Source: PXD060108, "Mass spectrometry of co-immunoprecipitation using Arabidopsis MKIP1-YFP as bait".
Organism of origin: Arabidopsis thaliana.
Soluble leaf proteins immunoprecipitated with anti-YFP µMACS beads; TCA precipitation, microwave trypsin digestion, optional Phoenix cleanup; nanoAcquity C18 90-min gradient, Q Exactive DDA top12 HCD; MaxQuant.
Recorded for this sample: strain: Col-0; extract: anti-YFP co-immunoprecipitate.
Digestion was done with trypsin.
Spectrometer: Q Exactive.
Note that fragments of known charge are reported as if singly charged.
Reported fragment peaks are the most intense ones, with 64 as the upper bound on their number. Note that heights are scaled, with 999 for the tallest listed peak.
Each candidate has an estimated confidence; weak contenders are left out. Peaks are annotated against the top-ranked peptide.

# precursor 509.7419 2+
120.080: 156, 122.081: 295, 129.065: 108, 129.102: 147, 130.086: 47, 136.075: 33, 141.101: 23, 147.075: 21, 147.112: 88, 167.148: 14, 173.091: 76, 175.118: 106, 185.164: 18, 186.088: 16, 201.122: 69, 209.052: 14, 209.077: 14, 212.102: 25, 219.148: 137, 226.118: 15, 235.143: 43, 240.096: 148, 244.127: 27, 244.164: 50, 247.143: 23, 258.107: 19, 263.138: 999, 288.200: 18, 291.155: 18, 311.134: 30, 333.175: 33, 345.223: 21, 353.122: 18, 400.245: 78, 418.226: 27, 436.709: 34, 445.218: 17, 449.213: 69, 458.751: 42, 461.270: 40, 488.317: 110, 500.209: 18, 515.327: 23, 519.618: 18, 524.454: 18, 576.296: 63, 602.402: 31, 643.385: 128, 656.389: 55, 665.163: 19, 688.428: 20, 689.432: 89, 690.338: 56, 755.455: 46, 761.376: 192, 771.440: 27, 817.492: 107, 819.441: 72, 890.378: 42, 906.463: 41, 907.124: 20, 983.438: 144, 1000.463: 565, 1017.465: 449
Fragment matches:
147.112 → y1+
333.175 → y3+
461.270 → y4+
576.296 → y5+
690.338 → y6+
761.376 → y7+
445.218 → y8++
258.107 → b2+
129.102 → y1-H2O+
130.086 → y1-NH3+
436.709 → y8-NH3++
240.096 → b2-H2O+
311.134 → b3-H2O+
Potential peptides:
- EQANDKGEK - 90%
Modifications: none | Elemental formula: C40H67N13O18 | Calculated mass: 1017.4727 Da | Precursor error: -3.4 ppm | Explained intensity: 17% | Cleavages seen: 7 of 8 | Observed mass: 1017.469 Da | Order not shown by the fragments: G7-E8